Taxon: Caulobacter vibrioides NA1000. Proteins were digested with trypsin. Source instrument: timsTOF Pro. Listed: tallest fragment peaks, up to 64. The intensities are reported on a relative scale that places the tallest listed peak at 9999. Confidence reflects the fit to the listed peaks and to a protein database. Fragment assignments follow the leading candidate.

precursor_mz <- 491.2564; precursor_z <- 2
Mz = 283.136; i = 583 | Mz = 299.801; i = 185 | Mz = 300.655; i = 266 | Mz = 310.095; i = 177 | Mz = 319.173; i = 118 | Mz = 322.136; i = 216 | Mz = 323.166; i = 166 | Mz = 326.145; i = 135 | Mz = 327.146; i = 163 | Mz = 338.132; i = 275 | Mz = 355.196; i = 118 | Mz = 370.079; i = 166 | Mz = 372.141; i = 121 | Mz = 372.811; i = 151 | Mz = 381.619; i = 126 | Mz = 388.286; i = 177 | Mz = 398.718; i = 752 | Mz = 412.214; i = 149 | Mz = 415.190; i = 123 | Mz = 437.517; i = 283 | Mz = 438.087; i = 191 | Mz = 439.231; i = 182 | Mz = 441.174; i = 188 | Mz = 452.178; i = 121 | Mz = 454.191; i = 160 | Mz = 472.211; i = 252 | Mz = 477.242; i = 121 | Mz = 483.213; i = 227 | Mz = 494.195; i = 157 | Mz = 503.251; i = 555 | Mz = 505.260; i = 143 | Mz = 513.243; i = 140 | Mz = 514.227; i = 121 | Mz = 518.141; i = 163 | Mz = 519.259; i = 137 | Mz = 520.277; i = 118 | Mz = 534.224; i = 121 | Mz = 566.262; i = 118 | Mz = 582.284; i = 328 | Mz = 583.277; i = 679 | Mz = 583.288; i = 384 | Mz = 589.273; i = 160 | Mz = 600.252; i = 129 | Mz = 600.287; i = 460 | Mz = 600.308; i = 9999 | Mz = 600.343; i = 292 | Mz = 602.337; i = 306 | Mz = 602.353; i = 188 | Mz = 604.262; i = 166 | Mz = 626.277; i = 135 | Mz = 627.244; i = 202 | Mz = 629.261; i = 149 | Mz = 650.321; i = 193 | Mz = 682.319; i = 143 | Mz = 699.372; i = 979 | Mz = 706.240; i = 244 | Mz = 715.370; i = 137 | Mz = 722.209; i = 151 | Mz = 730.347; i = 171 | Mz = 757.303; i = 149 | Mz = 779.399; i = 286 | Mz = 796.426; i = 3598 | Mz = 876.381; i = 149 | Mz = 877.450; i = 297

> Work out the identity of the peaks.
283.136 = b(3)+ | 300.655 = y(5)++ | 326.145 = internal PNN | 398.718 = y(7)++ | 503.251 = y(4)+ | 583.288 = y(5)-NH3+ | 600.308 = y(5)+ | 650.321 = internal PVPNNQ | 699.372 = y(6)+ | 779.399 = y(7)-NH3+ | 796.426 = y(7)+

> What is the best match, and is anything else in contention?
- NAPVPNNQK, confident

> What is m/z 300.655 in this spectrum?
Peak at m/z 300.655, assigned y(5)++: the last 5 residues (PNNQK), charge 2+.

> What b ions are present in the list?
b3.

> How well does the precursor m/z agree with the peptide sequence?
Error -5.8 ppm vs. calculated m/z 491.2592.